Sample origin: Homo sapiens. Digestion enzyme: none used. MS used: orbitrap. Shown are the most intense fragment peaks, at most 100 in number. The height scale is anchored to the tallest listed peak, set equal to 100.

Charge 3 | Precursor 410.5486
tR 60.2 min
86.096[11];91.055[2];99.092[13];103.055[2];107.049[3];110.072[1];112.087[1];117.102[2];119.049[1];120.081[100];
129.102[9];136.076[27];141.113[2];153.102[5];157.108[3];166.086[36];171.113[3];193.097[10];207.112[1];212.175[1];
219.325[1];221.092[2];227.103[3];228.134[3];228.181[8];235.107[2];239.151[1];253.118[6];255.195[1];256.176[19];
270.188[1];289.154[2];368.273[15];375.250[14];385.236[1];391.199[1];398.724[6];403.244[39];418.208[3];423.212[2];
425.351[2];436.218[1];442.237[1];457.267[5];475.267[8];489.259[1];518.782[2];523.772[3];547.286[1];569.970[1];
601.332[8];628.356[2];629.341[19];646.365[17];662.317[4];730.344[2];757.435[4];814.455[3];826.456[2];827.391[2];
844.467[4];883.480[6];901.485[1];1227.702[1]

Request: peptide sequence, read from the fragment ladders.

The precursor has m/z 410.5486 and charge 3+, which gives a neutral mass of 1228.624 Da.

y series (read from the C-terminus; start 19.018, water plus a proton):
y1 166.086: +147.068 = F
y2 253.118: +87.032 = S
y 730.344: +477.226 = residues not identified by this step
y 827.391: +97.047 = P
MH+ exceeds the last y ion by 402.24, corresponding to residues not identified by this step

b ions read from the N-terminal end; the starting point is a proton (1.007):
b2 256.176: +255.169 = possibly R + V (order not shown)
b3 403.244: +147.068 = F
b5 629.341: +226.097 = possibly E + P (order not shown)
b6 757.435: +128.094 = K
b7 814.455: +57.020 = G
End of the b ladder to MH+ - H2O: 397.17 = residues not identified by this step

b 629.341 plus y 730.344 differs from the neutral mass plus two protons by 129.05 = E
b 814.455 plus y 253.118 differs from the neutral mass plus two protons by 163.07 = Y

These singly charged ions give only part of the sequence: {255.169}FPEKGYSF.

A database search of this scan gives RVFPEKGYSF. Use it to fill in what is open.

The gap of 255.169 is RV, calculated 255.170.
The peptide's calculated mass is 1228.624 Da.

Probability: 0.99
Fragment assignments:
imm. R-NH3: 112.087
b2-NH3++: 120.081
imm. Y: 136.076
y1+: 166.086
int GY-CO: 193.097
int GY: 221.092
int PE: 227.103
a2+: 228.181
y2-H2O+: 235.107
b2-NH3+: 239.151
y2+: 253.118
b2+: 256.176
a3+: 375.250
b3-H2O+: 385.236
b7-H2O++: 398.724
b3+: 403.244
int KGYS: 436.218
b8++: 489.259
b9-H2O++: 523.772
b5+: 629.341
int PEKGYS: 662.317
y6+: 730.344
b6+: 757.435
b7+: 814.455
y7+: 827.391